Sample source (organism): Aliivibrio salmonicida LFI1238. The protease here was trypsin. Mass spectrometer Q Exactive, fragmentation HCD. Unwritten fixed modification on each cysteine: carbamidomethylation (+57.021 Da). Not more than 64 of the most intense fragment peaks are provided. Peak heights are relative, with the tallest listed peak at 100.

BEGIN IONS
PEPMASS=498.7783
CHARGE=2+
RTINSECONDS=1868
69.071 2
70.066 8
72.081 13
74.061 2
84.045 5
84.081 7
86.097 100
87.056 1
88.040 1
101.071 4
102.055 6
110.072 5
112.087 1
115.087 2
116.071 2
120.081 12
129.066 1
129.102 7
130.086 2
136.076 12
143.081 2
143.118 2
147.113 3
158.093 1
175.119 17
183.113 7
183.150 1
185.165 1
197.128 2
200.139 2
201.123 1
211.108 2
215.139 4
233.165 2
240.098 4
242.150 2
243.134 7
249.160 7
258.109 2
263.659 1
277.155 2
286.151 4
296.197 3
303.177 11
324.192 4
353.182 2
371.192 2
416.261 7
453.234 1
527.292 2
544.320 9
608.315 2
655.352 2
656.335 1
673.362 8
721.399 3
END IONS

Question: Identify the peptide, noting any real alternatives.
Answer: [-17.0265]-QVIEQIQR
Confidence in the match: 99%

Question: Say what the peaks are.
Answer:
86.097,L/I immonium
175.119,y(1)
72.081,V immonium
303.177,y(2)
544.320,y(4)
673.362,y(5)
416.261,y(3)
243.134,internal IE
183.113,a(2)
102.055,E immonium
84.045,a(1)
240.098,internal EQ-H2O
324.192,b(3)
101.071,Q immonium
215.139,internal IE-CO
286.151,y(2)-NH3
296.197,a(3)
258.109,internal EQ
655.352,y(5)-H2O
527.292,y(4)-NH3
211.108,b(2)
353.182,internal IEQ-H2O
371.192,internal IEQ
242.150,internal QI
158.093,y(1)-NH3
453.234,b(4)
656.335,y(5)-NH3
112.087,R-NH3 immonium

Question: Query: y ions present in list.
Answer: y1, y2, y3, y4 and y5.

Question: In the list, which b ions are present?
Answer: b2, b3 and b4.

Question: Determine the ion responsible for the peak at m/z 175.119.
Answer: m/z 175.119 is labelled y(1), which refers to the last residue (R), charge 1+.

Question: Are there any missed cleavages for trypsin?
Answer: Missed sites: 0.